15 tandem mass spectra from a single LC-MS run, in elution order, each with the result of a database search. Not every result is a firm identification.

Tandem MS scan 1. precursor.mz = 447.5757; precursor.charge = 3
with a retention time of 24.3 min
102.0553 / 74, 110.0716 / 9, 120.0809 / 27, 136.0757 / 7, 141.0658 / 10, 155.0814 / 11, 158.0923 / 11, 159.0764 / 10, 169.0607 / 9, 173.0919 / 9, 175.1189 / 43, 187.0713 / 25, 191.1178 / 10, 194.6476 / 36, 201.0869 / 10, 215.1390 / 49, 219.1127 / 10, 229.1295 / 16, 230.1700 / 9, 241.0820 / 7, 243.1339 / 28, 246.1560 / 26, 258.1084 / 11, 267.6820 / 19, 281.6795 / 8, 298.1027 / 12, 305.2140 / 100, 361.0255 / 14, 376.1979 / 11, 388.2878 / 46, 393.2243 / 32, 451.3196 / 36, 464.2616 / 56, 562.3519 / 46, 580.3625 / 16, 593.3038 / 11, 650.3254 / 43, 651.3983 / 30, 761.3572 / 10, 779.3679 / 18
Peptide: K[+304.2071]EEGEAFAR, moderate; [+304.2071]-KEEGEAFAR, very weak
These differ only in where the modification sits.
Organism: Homo sapiens
Fragment assignments for the leading candidate:
305.2140,intact tag
102.0553,imm(E)
464.2616,y4
562.3519,b2
175.1189,y1
650.3254,y6
393.2243,y3
120.0809,imm(F)
246.1560,y2
779.3679,y7
229.1295,y2-NH3
258.1084,internal GEA
158.0923,y1-NH3
593.3038,y5
376.1979,y3-NH3
761.3572,y7-H2O
281.6795,b2 2+

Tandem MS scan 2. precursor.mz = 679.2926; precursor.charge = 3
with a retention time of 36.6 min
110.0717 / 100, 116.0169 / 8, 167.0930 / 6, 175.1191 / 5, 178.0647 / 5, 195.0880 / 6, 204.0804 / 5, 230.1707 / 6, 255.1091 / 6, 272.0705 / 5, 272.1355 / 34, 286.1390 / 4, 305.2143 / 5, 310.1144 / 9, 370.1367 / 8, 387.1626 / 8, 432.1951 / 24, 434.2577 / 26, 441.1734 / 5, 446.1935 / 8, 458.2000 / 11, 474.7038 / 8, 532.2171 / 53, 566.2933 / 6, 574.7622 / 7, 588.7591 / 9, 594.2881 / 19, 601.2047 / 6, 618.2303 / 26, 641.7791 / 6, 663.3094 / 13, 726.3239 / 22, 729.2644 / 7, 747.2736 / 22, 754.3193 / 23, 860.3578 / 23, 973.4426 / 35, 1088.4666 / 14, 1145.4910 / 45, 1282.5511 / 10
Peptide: [+304.2071]-EC[+57.0215]C[+57.0215]HGDLLEC[+57.0215]ADD[-18.0106]R, strong
Modifications: a TMTpro tag on the N-terminus, carbamidomethylation on C2, carbamidomethylation on C3, carbamidomethylation on C10 and dehydration on D13
Chemical formula: C74[13C]7H127N23[15N]2O30S3
Mass error: +2.0 ppm
Explained intensity: 89%
Fragment assignments:
110.0717,imm(H)
532.2171,b6 2+
1145.4910,y10
973.4426,y8
272.1355,y2
434.2577,b1
618.2303,y5
860.3578,y7
754.3193,b3
726.3239,a3
747.2736,y6
594.2881,b2
1088.4666,y9
458.2000,y4
1282.5511,y11
588.7591,b7 2+
310.1144,internal HGD
387.1626,y3
446.1935,b4 2+
370.1367,y3-NH3
474.7038,b5 2+
729.2644,y6-H2O
601.2047,y5-NH3
641.7791,y11 2+
167.0930,internal HG-CO
255.1091,y2-NH3
195.0880,internal HG
566.2933,a2
305.2143,intact tag
441.1734,y4-NH3
175.1191,y1
286.1390,internal GDL

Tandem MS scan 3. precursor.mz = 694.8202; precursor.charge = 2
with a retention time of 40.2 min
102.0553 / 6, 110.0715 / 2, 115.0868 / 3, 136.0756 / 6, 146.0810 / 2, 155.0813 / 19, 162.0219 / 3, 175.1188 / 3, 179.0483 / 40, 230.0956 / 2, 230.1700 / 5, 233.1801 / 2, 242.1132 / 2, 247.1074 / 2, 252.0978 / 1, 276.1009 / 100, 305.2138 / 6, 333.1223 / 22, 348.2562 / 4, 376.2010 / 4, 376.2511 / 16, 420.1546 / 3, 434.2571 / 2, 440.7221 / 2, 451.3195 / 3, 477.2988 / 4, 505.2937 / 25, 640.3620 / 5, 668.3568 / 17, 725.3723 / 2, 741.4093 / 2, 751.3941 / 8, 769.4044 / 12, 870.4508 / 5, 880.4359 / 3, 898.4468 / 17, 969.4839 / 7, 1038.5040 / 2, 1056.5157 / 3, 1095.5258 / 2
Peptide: [+304.2071]-AEYTEASGPC[+57.0215], very strong
Modifications: a TMTpro tag on the N-terminus and carbamidomethylation on C10
Chemical formula: C52[13C]7H90N12[15N]2O22S
Mass error: +0.6 ppm
Explained intensity: 90%
Organism: Homo sapiens
Fragment assignments:
276.1009,y2
179.0483,y1
505.2937,b2
333.1223,y3
155.0813,internal GP
898.4468,b5
668.3568,b3
376.2511,b1
769.4044,b4
751.3941,b4-H2O
969.4839,b6
136.0756,imm(Y)
102.0553,imm(E)
305.2138,intact tag
640.3620,a3
870.4508,a5
348.2562,a1
477.2988,a2
880.4359,b5-H2O
1056.5157,b7
420.1546,y4
1038.5040,b7-H2O
741.4093,a4
1095.5258,b8-H2O
242.1132,internal SGP

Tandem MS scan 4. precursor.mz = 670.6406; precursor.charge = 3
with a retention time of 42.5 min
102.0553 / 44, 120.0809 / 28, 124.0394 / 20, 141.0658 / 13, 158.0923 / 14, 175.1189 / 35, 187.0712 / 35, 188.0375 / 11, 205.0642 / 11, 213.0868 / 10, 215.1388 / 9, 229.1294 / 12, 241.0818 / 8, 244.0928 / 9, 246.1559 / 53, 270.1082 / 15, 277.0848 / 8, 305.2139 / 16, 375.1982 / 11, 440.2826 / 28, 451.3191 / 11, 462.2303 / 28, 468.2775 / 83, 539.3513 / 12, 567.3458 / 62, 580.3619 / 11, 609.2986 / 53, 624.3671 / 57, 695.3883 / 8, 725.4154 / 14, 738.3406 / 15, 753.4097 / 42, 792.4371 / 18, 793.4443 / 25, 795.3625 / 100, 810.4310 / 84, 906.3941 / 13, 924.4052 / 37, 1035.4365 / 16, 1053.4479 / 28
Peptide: [+304.2071]-YVGEGM[+15.9949]EEGEFSEAR, very strong
Modifications: a TMTpro tag on the N-terminus and oxidation on M6
Chemical formula: C79[13C]7H129N19[15N]2O32S
Mass error: -0.5 ppm
Explained intensity: 86%
Fragment assignments:
795.3625,y7
810.4310,b5
468.2775,b1
567.3458,b2
624.3671,b3
609.2986,y5
246.1559,y2
102.0553,imm(E)
753.4097,b4
924.4052,y8
187.0712,internal GE
175.1189,y1
1053.4479,y9
440.2826,a1
120.0809,imm(F)
462.2303,y4
1035.4365,y9-H2O
305.2139,intact tag
738.3406,y6
725.4154,a4
158.0923,y1-NH3
906.3941,y8-H2O
539.3513,a2
229.1294,y2-NH3
205.0642,internal GM[+15.9949]
375.1982,y3
244.0928,internal GEG
277.0848,internal M[+15.9949]E

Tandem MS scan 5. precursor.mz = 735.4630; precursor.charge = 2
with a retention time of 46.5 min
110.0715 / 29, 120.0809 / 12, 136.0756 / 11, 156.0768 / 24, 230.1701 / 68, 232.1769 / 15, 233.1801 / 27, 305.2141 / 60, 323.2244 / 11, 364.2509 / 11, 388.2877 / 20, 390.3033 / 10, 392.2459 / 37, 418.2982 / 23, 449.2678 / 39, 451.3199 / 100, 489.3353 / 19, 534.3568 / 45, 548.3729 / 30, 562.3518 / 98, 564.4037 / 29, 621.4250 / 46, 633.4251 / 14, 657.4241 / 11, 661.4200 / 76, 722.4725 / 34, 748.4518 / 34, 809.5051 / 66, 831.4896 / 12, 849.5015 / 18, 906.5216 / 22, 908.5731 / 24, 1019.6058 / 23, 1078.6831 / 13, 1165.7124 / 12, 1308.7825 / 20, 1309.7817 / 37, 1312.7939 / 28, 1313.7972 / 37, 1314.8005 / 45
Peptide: [+304.2071]-SGLVSTGLK[+304.2071], very strong
Modifications: a TMTpro tag on the N-terminus and a TMTpro tag on K9
Chemical formula: C53[13C]14H118N12[15N]4O19
Mass error: +0.3 ppm
Explained intensity: 62%
Organism: Homo sapiens
Fragment assignments:
451.3199,y1
562.3518,b3
661.4200,b4
809.5051,y5
305.2141,intact tag
621.4250,y3
534.3568,a3
449.2678,b2
392.2459,b1
722.4725,y4
748.4518,b5
564.4037,y2
908.5731,y6
1019.6058,b8
906.5216,b7
849.5015,b6
633.4251,a4
1078.6831,y8
831.4896,b6-H2O
364.2509,a1

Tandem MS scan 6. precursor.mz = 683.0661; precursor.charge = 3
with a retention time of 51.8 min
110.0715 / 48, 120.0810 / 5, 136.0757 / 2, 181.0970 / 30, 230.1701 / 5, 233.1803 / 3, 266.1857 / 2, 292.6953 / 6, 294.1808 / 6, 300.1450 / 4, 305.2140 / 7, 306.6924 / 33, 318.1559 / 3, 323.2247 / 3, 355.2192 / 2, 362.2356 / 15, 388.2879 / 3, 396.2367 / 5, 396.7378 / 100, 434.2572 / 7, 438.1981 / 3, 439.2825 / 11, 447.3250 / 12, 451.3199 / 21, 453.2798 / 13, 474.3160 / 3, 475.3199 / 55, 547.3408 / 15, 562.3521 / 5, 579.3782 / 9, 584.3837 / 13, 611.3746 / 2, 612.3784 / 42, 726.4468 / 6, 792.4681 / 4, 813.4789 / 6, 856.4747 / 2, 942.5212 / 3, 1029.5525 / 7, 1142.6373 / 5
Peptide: [+304.2071]-GIHPT[-18.0106]IISESFQK[+304.2071], strong
Modifications: a TMTpro tag on the N-terminus, dehydration on T5 and a TMTpro tag on K13
Chemical formula: C82[13C]14H153N19[15N]4O25
Mass error: +0.3 ppm
Explained intensity: 86%
Organism: Homo sapiens
Fragment assignments:
396.7378,b5 2+
475.3199,b2
110.0715,imm(H)
612.3784,b3
306.6924,b3 2+
181.0970,internal PT[-18.0106]
451.3199,y1
362.2356,b1
453.2798,b6 2+
584.3837,a3
447.3250,a2
579.3782,y2
1029.5525,y6
305.2140,intact tag
813.4789,y4
294.1808,internal PT[-18.0106]I
726.4468,y3
120.0810,imm(F)
1142.6373,y7
562.3521,y2-NH3
300.1450,internal HPT[-18.0106]-H2O
792.4681,b5
318.1559,internal HPT[-18.0106]
942.5212,y5
355.2192,b4 2+

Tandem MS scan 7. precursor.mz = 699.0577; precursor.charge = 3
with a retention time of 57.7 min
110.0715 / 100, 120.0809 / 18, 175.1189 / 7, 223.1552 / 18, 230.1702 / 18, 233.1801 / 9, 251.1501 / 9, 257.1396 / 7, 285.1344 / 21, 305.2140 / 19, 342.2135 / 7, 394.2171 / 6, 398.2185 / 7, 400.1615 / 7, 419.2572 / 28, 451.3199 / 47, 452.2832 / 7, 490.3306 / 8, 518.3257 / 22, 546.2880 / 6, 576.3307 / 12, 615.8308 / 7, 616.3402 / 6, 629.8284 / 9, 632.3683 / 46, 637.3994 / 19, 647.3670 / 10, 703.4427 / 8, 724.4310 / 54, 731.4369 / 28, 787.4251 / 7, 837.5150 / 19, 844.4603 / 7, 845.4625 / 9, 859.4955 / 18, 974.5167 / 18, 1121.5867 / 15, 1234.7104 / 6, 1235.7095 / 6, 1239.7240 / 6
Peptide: [+304.2071]-NVNVQN[+0.9840]FHISWK[+304.2071], very strong
Modifications: a TMTpro tag on the N-terminus, deamidation on N6 and a TMTpro tag on K12
Chemical formula: C84[13C]14H149N21[15N]4O25
Mass error: +0.2 ppm
Explained intensity: 80%
Organism: Homo sapiens
Fragment assignments:
110.0715,imm(H)
724.4310,y3
451.3199,y1
632.3683,b3
419.2572,b1
731.4369,b4
518.3257,b2
285.1344,internal FH
837.5150,y4
637.3994,y2
305.2140,intact tag
120.0809,imm(F)
223.1552,internal HI-CO
859.4955,b5
974.5167,b6
1121.5867,b7
629.8284,b8 2+
251.1501,internal HI
703.4427,a4
490.3306,a2
400.1615,internal N[+0.9840]FH
257.1396,internal FH-CO
398.2185,internal FHI

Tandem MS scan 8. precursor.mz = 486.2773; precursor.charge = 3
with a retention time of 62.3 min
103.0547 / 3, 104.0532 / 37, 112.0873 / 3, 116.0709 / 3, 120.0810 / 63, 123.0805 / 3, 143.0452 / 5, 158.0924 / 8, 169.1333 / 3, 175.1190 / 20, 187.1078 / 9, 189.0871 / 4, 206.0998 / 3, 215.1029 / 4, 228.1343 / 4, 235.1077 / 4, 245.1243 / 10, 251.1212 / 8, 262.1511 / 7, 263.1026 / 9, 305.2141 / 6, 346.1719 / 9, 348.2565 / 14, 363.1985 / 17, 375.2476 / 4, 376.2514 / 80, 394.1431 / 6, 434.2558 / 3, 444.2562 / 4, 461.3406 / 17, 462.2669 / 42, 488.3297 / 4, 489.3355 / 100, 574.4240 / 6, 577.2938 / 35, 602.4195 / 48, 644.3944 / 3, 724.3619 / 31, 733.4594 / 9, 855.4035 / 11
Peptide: [+304.2071]-AIIMFDVTSR, very strong
Modifications: a TMTpro tag on the N-terminus
Chemical formula: C59[13C]7H110N14[15N]2O18S
Mass error: +1.4 ppm
Explained intensity: 93%
Organism: Homo sapiens
Fragment assignments:
489.3355,b2
376.2514,b1
120.0810,imm(F)
602.4195,b3
462.2669,y4
104.0532,imm(M)
577.2938,y5
724.3619,y6
175.1190,y1
461.3406,a2
363.1985,y3
348.2565,a1
855.4035,y7
245.1243,y2-NH3
733.4594,b4
263.1026,internal FD
346.1719,y3-NH3
187.1078,internal DV-CO
158.0924,y1-NH3
262.1511,y2
394.1431,internal MFD
305.2141,intact tag
574.4240,a3
235.1077,internal FD-CO
189.0871,internal TS
215.1029,internal DV
444.2562,y4-H2O
112.0873,imm(R-NH3)

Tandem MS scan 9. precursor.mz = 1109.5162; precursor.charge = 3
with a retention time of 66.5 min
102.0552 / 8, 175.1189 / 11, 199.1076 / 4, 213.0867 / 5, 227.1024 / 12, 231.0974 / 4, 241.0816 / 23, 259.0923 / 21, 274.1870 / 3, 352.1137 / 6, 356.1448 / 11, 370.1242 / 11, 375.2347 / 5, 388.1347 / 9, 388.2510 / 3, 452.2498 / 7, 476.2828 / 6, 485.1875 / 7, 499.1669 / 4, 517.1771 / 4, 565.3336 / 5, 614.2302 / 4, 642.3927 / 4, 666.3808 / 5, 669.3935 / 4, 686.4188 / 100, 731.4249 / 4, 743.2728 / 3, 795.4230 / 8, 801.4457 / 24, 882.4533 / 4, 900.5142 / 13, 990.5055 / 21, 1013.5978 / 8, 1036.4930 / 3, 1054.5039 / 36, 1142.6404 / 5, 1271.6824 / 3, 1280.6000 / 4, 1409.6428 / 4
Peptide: [+304.2071]-M[+15.9949]LTESGDPEEEEEEEEELVDPLTTVR isolated at M+1, very strong
Modifications: a TMTpro tag on the N-terminus and oxidation on M1
Chemical formula: C132[13C]7H222N30[15N]2O59S
Explained intensity: 96%
Fragment assignments:
686.4188,y6
1054.5039,b7
801.4457,y7
241.0816,internal EE-H2O
259.0923,internal EE
990.5055,b7-CH4SO
900.5142,y8
227.1024,internal PE
370.1242,internal EEE-H2O
175.1189,y1
356.1448,internal PEE
388.1347,internal EEE
795.4230,b4
1013.5978,y9
102.0552,imm(E)
485.1875,internal PEEE
452.2498,b1
476.2828,y4
666.3808,b3
1142.6404,y10
565.3336,b2
375.2347,y3
213.0867,internal DP
882.4533,b5
614.2302,internal PEEEE
1280.6000,b9
1409.6428,b10
231.0974,internal TE
731.4249,b4-CH4SO
199.1076,internal PE-CO
669.3935,y6-NH3
517.1771,internal EEEE
1036.4930,b7-H2O
1271.6824,y11
743.2728,internal PEEEEE
274.1870,y2

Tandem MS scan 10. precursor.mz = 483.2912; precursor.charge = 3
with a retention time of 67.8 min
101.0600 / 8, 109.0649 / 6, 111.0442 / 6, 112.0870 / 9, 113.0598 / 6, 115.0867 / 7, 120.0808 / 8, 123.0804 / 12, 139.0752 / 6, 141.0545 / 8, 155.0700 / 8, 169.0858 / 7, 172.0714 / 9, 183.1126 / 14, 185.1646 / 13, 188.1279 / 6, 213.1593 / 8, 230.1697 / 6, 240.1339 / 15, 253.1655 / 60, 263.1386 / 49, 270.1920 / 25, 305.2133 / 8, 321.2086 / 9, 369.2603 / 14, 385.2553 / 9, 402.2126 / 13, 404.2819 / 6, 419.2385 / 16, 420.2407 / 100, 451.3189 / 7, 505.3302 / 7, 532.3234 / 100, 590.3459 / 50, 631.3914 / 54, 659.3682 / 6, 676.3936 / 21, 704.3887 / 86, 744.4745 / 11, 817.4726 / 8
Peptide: [+304.2071]-DLGNLVLRPF, very strong
Modifications: a TMTpro tag on the N-terminus
Chemical formula: C61[13C]7H111N15[15N]2O17
Mass error: -0.1 ppm
Explained intensity: 74%
Organism: Homo sapiens
Fragment assignments:
532.3234,y4
420.2407,b1
704.3887,b4
631.3914,y5
590.3459,b3
263.1386,y2
270.1920,internal LR
676.3936,a4
419.2385,y3
369.2603,internal VLR
402.2126,y3-NH3
185.1646,internal LV-CO
744.4745,y6
172.0714,internal GN
112.0870,imm(R-NH3)
213.1593,internal LV
817.4726,b5
120.0808,imm(F)
305.2133,intact tag
505.3302,a2

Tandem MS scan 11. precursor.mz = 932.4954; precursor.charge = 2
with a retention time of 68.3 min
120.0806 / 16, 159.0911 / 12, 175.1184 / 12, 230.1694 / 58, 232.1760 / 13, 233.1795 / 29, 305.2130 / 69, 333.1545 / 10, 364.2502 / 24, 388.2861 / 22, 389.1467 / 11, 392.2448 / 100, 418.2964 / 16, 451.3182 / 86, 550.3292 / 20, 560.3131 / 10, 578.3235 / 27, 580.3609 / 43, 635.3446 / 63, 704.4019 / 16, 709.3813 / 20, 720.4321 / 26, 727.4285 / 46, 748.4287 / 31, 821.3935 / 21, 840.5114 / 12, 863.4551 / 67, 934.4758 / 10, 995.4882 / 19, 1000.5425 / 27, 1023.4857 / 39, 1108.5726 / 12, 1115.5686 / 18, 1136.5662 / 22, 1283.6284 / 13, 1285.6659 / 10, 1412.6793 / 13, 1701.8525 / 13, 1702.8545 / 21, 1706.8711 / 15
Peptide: [+304.2071]-SWGIDC[+57.0215]LFEK[+304.2071] isolated at M+1, strong
Modifications: a TMTpro tag on the N-terminus, carbamidomethylation on C6 and a TMTpro tag on K10
Chemical formula: C73[13C]14H133N15[15N]4O23S
Explained intensity: 75%
Organism: Homo sapiens
Fragment assignments:
392.2448,b1
451.3182,y1
305.2130,intact tag
863.4551,b5
635.3446,b3
727.4285,y3
580.3609,y2
1023.4857,b6
748.4287,b4
1000.5425,y5
578.3235,b2
720.4321,a4
364.2502,a1
1136.5662,b7
550.3292,a2
995.4882,a6
1115.5686,y6
120.0806,imm(F)
1412.6793,b9
1283.6284,b8
1108.5726,a7
159.0911,imm(W)
840.5114,y4
389.1467,internal IDC[+57.0215]
1285.6659,y8
560.3131,b2-H2O

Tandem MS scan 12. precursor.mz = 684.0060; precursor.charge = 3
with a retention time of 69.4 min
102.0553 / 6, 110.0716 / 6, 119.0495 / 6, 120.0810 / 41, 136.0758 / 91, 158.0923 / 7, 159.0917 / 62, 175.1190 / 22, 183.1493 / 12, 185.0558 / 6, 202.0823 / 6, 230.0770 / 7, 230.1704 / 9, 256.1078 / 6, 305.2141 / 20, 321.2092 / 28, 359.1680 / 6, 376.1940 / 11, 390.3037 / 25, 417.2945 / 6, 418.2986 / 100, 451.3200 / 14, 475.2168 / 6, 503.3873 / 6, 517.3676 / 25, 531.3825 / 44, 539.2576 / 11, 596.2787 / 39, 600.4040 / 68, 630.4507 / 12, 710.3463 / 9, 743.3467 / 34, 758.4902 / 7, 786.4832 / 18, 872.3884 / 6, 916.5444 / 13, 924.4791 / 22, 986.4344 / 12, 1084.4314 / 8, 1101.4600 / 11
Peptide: [+304.2071]-LIS[-18.0106]WYDNEFGYSNR, strong
Modifications: a TMTpro tag on the N-terminus and dehydration on S3
Chemical formula: C89[13C]7H133N21[15N]2O27
Mass error: +2.2 ppm
Explained intensity: 79%
Organism: Homo sapiens
Fragment assignments:
418.2986,b1
136.0758,imm(Y)
600.4040,b3
159.0917,imm(W)
531.3825,b2
120.0810,imm(F)
596.2787,y5
743.3467,y6
390.3037,a1
175.1190,y1
305.2141,intact tag
786.4832,b4
986.4344,y8
376.1940,y3
1101.4600,y9
539.2576,y4
1084.4314,y9-NH3
758.4902,a4
230.0770,internal DN
158.0923,y1-NH3
503.3873,a2
359.1680,y3-NH3
102.0553,imm(E)
256.1078,internal S[-18.0106]W
202.0823,internal SN
872.3884,y7

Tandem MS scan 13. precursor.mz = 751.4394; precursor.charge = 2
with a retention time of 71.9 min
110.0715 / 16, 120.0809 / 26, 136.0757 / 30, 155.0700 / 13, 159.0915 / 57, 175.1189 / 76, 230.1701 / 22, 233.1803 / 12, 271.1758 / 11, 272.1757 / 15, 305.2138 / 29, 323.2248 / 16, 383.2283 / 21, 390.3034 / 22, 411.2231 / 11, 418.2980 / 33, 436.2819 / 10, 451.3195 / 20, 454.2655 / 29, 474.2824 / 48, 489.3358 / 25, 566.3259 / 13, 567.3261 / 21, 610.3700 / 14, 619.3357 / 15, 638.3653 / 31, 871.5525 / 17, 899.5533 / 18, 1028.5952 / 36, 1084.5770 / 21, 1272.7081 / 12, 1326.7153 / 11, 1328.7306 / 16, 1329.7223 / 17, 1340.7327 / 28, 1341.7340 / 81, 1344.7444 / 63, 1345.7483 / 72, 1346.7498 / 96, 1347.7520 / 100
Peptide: [+304.2071]-LAS[-18.0106]DLLEWIR, weak; [+304.2071]-LASD[-18.0106]LLEWIR, weak
These differ only in where the modification sits.
Fragment assignments for the leading candidate:
175.1189,y1
159.0915,imm(W)
474.2824,y3
1028.5952,b7
418.2980,b1
305.2138,intact tag
489.3358,b2
390.3034,a1
1084.5770,y9
899.5533,b6
871.5525,a6
271.1758,y2-NH3
411.2231,internal S[-18.0106]DLL

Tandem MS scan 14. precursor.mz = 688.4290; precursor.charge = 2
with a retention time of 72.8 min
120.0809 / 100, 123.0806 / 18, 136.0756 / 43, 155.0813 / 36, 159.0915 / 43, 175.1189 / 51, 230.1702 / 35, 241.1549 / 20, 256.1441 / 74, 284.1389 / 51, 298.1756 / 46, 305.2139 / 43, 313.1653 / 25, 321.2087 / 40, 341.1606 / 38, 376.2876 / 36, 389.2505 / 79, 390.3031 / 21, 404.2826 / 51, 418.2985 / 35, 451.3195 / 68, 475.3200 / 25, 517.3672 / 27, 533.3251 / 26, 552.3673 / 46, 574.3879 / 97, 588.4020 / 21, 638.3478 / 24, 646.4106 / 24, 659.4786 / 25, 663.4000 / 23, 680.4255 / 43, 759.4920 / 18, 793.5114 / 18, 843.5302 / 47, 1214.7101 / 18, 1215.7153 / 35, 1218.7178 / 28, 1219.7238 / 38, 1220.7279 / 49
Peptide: [+304.2071]-IDILLDTIR, very strong
Modifications: a TMTpro tag on the N-terminus
Chemical formula: C56[13C]7H111N13[15N]2O18
Mass error: +2.0 ppm
Explained intensity: 22%
Organism: Homo sapiens
Fragment assignments:
389.2505,y3
175.1189,y1
843.5302,y7
305.2139,intact tag
418.2985,b1
533.3251,b2
646.4106,b3
390.3031,a1
759.4920,b4

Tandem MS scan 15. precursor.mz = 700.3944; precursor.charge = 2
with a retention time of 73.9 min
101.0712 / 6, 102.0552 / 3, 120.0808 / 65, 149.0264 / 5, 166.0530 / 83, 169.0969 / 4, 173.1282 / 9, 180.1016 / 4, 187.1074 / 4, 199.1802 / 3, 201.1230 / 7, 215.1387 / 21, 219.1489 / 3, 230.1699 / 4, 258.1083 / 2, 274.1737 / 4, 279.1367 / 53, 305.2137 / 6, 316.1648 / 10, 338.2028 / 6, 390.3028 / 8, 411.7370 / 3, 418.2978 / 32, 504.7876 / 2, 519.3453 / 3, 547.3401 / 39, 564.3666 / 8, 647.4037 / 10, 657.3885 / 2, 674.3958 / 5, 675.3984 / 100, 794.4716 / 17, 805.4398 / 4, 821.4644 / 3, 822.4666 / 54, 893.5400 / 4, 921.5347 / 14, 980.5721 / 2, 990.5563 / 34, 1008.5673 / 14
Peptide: [+304.2071]-LEQFVSILM[+15.9949], very strong
Modifications: a TMTpro tag on the N-terminus and oxidation on M9
Chemical formula: C58[13C]7H107N11[15N]2O18S
Mass error: -0.8 ppm
Explained intensity: 91%
Organism: Homo sapiens
Fragment assignments:
675.3984,b3
166.0530,y1
120.0808,imm(F)
822.4666,b4
279.1367,y2
547.3401,b2
990.5563,b6-H2O
418.2978,b1
215.1387,y2-CH4SO
794.4716,a4
921.5347,b5
1008.5673,b6
647.4037,a3
173.1282,internal SI-CO
390.3028,a1
201.1230,internal SI
305.2137,intact tag
101.0712,imm(Q)
187.1074,internal VS
169.0969,internal VS-H2O
893.5400,a5
805.4398,b4-NH3
519.3453,a2
102.0552,imm(E)
258.1083,internal EQ
657.3885,b3-H2O
980.5721,a6

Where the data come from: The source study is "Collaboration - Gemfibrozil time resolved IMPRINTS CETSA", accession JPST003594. The sample was sourced from Homo sapiens. Proteolysis: trypsin. Acquired on Q Exactive with HCD.